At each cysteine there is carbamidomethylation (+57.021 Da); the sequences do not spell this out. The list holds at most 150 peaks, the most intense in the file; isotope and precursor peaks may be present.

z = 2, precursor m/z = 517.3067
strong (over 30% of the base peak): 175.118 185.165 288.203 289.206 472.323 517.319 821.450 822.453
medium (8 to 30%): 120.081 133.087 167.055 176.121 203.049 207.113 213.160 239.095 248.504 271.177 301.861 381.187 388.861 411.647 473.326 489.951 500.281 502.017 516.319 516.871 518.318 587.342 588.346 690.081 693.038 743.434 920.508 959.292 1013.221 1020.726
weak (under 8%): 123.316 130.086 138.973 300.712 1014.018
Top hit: LVSFDALLR
Certainty: 0.99
Elemental formula: C48H80N12O13
Monoisotopic mass: 1032.5968 Da
Share of listed intensity explained: 51%
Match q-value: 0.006
Observed mass: 1032.599 Da
Marked peaks: 120.081 immonium F, 175.118 y1, 176.121 y1 13C, 185.165 a2, 213.160 b2, 271.177 y2-NH3, 288.203 y2, 472.323 y4, 473.326 y4 13C, 821.450 y7, 822.453 y7 13C, 920.508 y8

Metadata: Digestion enzyme: trypsin. Mass spectrometer Q Exactive, fragmentation HCD.